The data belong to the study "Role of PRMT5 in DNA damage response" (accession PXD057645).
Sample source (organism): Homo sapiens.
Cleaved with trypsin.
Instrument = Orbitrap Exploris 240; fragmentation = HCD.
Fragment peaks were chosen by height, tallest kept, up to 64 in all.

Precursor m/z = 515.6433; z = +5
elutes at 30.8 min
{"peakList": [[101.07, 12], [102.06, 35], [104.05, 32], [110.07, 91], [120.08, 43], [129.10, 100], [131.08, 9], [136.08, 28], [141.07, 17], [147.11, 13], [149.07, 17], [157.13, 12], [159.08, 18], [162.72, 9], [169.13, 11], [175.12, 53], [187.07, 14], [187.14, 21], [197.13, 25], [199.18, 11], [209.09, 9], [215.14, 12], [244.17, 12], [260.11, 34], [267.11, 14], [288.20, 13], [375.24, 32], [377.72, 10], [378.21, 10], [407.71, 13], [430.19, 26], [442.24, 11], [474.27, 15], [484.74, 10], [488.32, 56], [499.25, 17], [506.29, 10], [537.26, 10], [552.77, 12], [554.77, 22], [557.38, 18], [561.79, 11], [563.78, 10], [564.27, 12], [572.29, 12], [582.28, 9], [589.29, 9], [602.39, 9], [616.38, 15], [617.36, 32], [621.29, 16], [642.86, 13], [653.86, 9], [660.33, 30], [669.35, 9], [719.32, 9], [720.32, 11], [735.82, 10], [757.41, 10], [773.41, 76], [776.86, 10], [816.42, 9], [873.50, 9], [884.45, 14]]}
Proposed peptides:
* ADKDYHFKVDNDENEHQ[Deamidated]LSLR (more likely than not, 70%)
* ADKDYHFKVDNDEN[Deamidated]EHQLSLR (less likely, 25%)
Peak identities (best match): y1 at 175.12; y2 at 288.20; y3 at 375.24; y4 at 488.32; y5 at 617.36; y6 2+ at 377.72; y7 2+ at 442.24; y8 2+ at 499.25; y9 2+ at 563.78; y10 2+ at 621.29; y12 2+ at 735.82; b2 at 187.07; b4 at 430.19; b9 2+ at 552.77; y9-H2O 2+ at 554.77; y13-NH3 2+ at 776.86; a2 at 159.08; EH internal at 267.11; immonium E at 102.06; immonium H at 110.07; immonium F at 120.08; immonium Y at 136.08; y9 2+ iso1 at 564.27